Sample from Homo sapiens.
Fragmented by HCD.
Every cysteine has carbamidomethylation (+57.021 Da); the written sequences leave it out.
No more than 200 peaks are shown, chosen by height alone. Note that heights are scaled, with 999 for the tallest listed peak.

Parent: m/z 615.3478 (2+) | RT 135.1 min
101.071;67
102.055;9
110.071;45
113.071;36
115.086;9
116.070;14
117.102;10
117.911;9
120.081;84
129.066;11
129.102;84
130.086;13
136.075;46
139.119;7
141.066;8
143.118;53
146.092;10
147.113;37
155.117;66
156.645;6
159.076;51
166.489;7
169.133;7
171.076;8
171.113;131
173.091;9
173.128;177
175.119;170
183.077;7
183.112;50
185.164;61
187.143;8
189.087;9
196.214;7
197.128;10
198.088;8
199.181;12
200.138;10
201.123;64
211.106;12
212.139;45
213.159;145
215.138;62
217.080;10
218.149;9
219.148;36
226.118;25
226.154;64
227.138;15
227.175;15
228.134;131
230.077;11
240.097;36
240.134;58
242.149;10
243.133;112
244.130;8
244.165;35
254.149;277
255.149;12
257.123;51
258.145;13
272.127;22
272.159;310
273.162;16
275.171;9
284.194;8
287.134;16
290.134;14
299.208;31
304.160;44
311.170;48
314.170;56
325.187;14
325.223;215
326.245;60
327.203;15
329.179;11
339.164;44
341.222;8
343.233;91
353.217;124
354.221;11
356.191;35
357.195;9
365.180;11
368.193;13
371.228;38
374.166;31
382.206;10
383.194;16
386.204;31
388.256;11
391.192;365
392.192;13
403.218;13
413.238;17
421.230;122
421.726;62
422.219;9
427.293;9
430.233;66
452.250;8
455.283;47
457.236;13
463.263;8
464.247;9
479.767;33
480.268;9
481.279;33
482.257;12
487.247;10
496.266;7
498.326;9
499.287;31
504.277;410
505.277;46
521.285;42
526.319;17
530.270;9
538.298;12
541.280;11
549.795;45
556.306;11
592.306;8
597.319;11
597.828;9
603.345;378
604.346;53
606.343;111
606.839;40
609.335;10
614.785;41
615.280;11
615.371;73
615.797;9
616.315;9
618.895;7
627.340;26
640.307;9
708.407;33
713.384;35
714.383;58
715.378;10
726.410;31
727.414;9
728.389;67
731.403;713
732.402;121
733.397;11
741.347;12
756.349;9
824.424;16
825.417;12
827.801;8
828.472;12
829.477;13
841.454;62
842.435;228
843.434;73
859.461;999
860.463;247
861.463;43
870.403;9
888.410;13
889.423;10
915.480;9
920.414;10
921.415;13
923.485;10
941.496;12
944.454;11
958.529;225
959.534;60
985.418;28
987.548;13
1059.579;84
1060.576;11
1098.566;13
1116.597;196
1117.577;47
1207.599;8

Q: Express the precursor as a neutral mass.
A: Neutral mass = 2 × (m/z − 1.00728) = 1228.681 Da.

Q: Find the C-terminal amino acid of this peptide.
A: Arginine (R)

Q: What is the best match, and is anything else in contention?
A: LGTVQQVISER
Probability: 99%

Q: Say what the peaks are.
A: 175.119: y(1); 304.160: y(2); 391.192: y(3); 504.277: y(4); 603.345: y(5); 731.403: y(6); 859.461: y(7); 430.233: y(7)²⁺; 958.529: y(8); 479.767: y(8)²⁺; 1059.579: y(9); 1116.597: y(10); 171.113: b(2); 272.159: b(3); 371.228: b(4); 499.287: b(5); 627.340: b(6); 726.410: b(7); 287.134: y(2)-NH3; 374.166: y(3)-NH3; 487.247: y(4)-NH3; 714.383: y(6)-NH3; 841.454: y(7)-H2O; 842.435: y(7)-NH3; 421.230: y(7)-H2O²⁺; 421.726: y(7)-NH3²⁺; 941.496: y(8)-NH3; 521.285: y(9)-H2O²⁺; 549.795: y(10)-H2O²⁺; 254.149: b(3)-H2O; 353.217: b(4)-H2O; 481.279: b(5)-H2O; 482.257: b(5)-NH3; 609.335: b(6)-H2O; 708.407: b(7)-H2O; 143.118: a(2); 244.165: a(3); 343.233: a(4); 606.343: parent-H2O²⁺; 141.066: GT-H2O internal; 159.076: GT internal; 173.128: TV-CO internal; 183.112: TV-H2O internal; 185.164: VI-CO internal; 189.087: SE-CO internal; 200.138: VQ-CO internal; 201.123: TV internal; 213.159: VI internal; 217.080: SE internal; 228.134: VQ internal; 240.134: GTV-H2O internal; 257.123: QQ internal; 258.145: GTV internal; 311.170: TVQ-H2O internal; 329.179: TVQ internal; 356.191: VQQ internal; 386.204: GTVQ internal; 457.236: TVQQ internal; 101.071: imm(Q); 102.055: imm(E); 273.162: b(3)+i; 354.221: b(4)-H2O+i; 357.195: VQQ internal+i; 392.192: y(3)+i; 480.268: y(8)²⁺+i; 505.277: y(4)+i; 604.346: y(5)+i; 727.414: b(7)+i; 732.402: y(6)+i; 843.434: y(7)-NH3+i; 860.463: y(7)+i; 861.463: y(7)+2i; 959.534: y(8)+i; 1060.576: y(9)+i

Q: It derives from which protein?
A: Collagen alpha-3(VI) chain (COL6A3, P12111), residues 1194 to 1204.

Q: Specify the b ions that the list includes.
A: b2, b3, b4, b5, b6 and b7.

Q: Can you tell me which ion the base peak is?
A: That's y(7) at m/z 859.461, in other words the last 7 residues (QQVISER), charge 1+.